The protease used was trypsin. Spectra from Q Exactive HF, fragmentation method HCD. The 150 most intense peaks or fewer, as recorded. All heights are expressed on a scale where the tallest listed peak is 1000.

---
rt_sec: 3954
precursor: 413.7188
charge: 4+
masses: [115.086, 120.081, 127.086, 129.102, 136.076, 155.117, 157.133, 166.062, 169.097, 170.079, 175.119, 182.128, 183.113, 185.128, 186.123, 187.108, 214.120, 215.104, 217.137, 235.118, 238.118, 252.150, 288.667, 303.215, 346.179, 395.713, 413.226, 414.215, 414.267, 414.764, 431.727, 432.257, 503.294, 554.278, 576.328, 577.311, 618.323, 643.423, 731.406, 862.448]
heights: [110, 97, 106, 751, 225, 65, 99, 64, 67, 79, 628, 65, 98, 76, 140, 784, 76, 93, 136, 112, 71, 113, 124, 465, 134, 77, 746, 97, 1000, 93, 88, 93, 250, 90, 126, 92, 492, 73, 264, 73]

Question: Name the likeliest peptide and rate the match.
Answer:
1. DVKPHNVMIDAEKR: 0.99

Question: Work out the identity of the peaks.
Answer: 175.12 (y1), 186.12 (internal-NV-28), 187.11 (a2), 214.12 (internal-NV), 215.10 (b2), 235.12 (internal-PH), 252.15 (y4^2), 303.22 (y2), 346.18 (b6^2), 395.71 (b7^2), 431.73 (y7^2), 432.26 (y3), 503.29 (y4), 577.31 (b5), 618.32 (y5), 731.41 (y6), 862.45 (y7)

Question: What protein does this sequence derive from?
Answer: Casein kinase II subunit alpha (kin-3, P18334), residues 155 to 168.

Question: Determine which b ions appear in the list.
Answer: b2, b5, b6 and b7.

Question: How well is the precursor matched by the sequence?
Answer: From the calculated m/z, 413.7201, an error of -3.1 ppm follows.

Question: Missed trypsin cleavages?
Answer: n = 1; after K13.